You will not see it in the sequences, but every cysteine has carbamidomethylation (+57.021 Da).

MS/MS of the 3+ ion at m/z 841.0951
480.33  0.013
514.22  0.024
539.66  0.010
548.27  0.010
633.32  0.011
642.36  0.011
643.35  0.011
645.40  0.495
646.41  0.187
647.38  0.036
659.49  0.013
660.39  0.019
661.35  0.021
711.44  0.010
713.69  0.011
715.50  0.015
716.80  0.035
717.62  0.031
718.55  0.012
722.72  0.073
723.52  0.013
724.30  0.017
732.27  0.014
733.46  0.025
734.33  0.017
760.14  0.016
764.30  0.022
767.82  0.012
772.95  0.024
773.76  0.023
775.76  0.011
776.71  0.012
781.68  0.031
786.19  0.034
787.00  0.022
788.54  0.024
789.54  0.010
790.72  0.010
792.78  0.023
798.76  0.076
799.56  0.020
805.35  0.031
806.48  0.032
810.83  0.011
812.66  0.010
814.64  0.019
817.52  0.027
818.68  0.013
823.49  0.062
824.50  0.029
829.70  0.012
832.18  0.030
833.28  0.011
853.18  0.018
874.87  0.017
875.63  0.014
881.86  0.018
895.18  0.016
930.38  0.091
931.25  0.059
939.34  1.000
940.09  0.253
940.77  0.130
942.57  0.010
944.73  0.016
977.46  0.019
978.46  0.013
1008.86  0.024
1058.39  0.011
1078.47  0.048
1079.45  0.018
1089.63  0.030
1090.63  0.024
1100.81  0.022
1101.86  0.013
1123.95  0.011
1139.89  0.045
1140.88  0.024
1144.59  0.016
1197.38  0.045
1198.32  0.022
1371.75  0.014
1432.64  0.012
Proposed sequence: KDYVKVKVEPSGITCGDPPERF, probability 99%
Theoretical neutral mass: 2520.2683 Da | Error: -1.9 ppm | Share of listed intensity explained: 56% | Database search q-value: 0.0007 | Order taken from the database: Y3-V6, K7-V8, P10-I13, T14-C15, G16-D17, P18-E20, R21-F22
Peak identities:
| m/z | ion |
|---|---|
| 645.40 | y5 |
| 646.41 | y5 iso1 |
| 716.80 | y13^2 |
| 733.46 | b6 |
| 781.68 | y14^2 |
| 817.52 | y7 |
| 818.68 | y7 iso1 |
| 930.38 | b17-18^2 or b17-17^2 |
| 939.34 | b17^2 |
| 1078.47 | y9 |
| 1079.45 | y9 iso1 |
| 1089.63 | b9 |
| 1090.63 | b9 iso1 |
| 1100.81 | b20^2 |
| 1139.89 | y20^2 |
| 1197.38 | y21^2 |

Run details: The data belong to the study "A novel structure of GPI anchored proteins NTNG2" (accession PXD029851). The material is from Homo sapiens. The study examines which ethanolamine-phosphate on the GPI glycan (on the second or third mannose) bridges the GPI-anchored protein NTNG2. HA-tagged NTNG2 expressed in Expi293F cells was released by PI-PLC, purified, and its C-terminal GPI-linked peptide was characterised by LC-MS/MS. A single run is deposited. Experimental condition: strain: Expi293F; material: purified protein from PI-PLC-released cell supernatant; genotype: transient expression of HA-NTNG2; extract: HA affinity purification, in-gel chymotrypsin digest. Protein digestion was performed with chymotrypsin. Measurements were performed with LTQ Orbitrap Velos as the instrument. Low-resolution MS/MS; allow 0.5 m/z on fragment masses.